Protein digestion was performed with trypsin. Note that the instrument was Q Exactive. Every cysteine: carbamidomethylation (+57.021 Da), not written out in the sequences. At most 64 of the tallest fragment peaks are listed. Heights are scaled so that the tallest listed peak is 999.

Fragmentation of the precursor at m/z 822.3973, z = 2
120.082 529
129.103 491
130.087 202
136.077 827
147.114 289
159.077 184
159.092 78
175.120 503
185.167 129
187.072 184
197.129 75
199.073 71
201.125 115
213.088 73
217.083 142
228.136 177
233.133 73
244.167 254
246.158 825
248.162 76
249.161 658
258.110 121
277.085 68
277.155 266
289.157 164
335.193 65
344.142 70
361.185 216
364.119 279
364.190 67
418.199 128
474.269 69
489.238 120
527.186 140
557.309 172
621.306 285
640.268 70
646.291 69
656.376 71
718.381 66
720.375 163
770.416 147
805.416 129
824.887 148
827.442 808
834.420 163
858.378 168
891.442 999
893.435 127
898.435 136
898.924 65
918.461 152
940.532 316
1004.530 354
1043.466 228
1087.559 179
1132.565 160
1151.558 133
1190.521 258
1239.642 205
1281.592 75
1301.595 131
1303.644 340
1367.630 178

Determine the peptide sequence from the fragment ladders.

A neutral mass of 1642.780 Da follows from the precursor at m/z 822.3973 with charge 2+.

y series, C-terminal end first, starting from the mass of water plus a proton (19.018):
y1 175.120: +156.102 = R
y2 246.158: +71.038 = A
y3 361.185: +115.027 = D
y4 474.269: +113.084 = L/I
y5 621.306: +147.037 = M(+15.99)
y6 720.375: +99.069 = V
y7 834.420: +114.045 = N
y8 891.442: +57.022 = G
y9 1004.530: +113.088 = L/I
y10 1151.558: +147.028 = M(+15.99)
y12 1367.630: +216.072 = tentatively D + T, or E + S, order unknown
Between the last y ion and the whole peptide (MH+): 276.16 = tentatively L/I + Y, order unknown

b ladder as read from the N-terminus, with a proton (1.007) as the base:
b2 277.155: +276.148 = tentatively L/I + Y, order unknown
b3 364.190: +87.035 = S
b5 640.268: +276.078 = tentatively E + M(+15.99), order unknown

The complement of y 1151.558 lies 129.05 from b 364.190: E

So far the sequence reads <gap 276.148>SEM[Oxidation]LGNVM[Oxidation]LDAR, with masses in place of the unread parts. L stands for leucine or isoleucine, which have the same mass.

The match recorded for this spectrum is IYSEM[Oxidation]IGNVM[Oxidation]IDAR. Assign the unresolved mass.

IY accounts for the 276.148 gap (calc. 276.147).
Calculated mass 1642.769 Da; observed 1642.780 Da.

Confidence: very strong, 99%
Peak labels: 891.442 (y8), 136.077 (Y immonium), 246.158 (y2), 827.442 (y8-CH4SO), 249.161 (a2), 175.120 (y1), 1004.530 (y9), 1303.644 (y12-CH4SO), 940.532 (y9-CH4SO), 621.306 (y5), 364.119 (internal-SEM[Oxidation]), 277.155 (b2), 361.185 (y3), 187.072 (internal-DA), 159.077 (internal-DA-CO), 1087.559 (y10-CH4SO), 1367.630 (y12), 557.309 (y5-CH4SO), 834.420 (y7), 720.375 (y6), 770.416 (y7-CH4SO), 217.083 (internal-SE), 527.186 (internal-YSEM[Oxidation]), 1151.558 (y10), 199.073 (internal-SE-H2O), 656.376 (y6-CH4SO), 640.268 (b5), 474.269 (y4), 277.085 (internal-EM[Oxidation]), 364.190 (b3)